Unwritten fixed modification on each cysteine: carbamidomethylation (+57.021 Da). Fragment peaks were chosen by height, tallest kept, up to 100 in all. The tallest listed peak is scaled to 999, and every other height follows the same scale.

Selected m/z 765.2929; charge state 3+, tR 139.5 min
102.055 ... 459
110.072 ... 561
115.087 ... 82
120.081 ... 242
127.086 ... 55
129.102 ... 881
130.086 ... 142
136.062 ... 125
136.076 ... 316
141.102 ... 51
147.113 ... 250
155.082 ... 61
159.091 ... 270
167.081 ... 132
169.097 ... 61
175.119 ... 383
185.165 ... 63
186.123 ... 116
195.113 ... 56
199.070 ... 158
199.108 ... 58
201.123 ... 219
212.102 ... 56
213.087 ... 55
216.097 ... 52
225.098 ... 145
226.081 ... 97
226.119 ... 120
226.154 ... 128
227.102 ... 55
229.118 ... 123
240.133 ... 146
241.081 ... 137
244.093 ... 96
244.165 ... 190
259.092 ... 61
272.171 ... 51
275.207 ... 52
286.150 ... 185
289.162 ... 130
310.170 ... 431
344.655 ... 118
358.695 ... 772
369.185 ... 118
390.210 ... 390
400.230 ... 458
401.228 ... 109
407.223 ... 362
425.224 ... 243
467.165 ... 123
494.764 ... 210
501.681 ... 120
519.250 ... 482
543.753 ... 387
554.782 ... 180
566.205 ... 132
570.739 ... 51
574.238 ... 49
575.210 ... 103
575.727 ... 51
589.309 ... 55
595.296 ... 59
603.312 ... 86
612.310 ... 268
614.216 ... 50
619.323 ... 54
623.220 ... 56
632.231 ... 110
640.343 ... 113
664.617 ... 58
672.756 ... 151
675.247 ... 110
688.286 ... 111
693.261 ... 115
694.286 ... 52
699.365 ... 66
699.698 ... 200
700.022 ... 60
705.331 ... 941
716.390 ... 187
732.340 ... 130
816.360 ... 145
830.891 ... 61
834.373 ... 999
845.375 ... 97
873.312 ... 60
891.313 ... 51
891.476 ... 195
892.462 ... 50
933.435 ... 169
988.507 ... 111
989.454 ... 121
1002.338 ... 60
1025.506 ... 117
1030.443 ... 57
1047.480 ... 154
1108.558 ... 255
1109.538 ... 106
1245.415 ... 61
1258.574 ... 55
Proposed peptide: ERT[+79.9663]PES[+79.9663]EEENVEWETNR (99%)
Mods: phosphorylation on T3 and phosphorylation on S6; Molecular formula: C87H134N26O43P2; Mass error: -0.2 ppm; Explained intensity: 32%; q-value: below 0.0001; Protein match: Zinc finger CCCH domain-containing protein 13 (ZC3H13, Q5T200); Taxon: Homo sapiens; Precursor neutral mass: 2292.857 Da; Residues the ladder does not order: E1-R2, P4-E5, S6-E9
Fragment assignments:
ion	m/z
a_1	102.055
imm(W)	159.091
y_1	175.119
b_2	286.150
y_2	289.162
y_5-NH3²⁺	344.655
b_3-H3PO4	369.185
y_3	390.210
b_3	467.165
y_4	519.250
b_9-H3PO4²⁺	575.210
b_10-H3PO4²⁺	632.231
b_5-H2O	675.247
b_5	693.261
y_5	705.331
y_6-H2O	816.360
y_6	834.373
y_7	933.435
y_8	1047.480

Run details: Derived from Homo sapiens. Cells lysed in guanidine HCl, trypsin digested, desalted on C18, phosphopeptides enriched by Fe3+-IMAC; nanoLC 3.5 h gradient on C18, Q Exactive Plus, data-dependent HCD, label-free. The sample: health: multiple myeloma; strain: MM.1S; extract: phosphopeptide enrichment (Fe3+-IMAC). enzyme=trypsin. Mass spectrometer Q Exactive Plus, fragmentation HCD.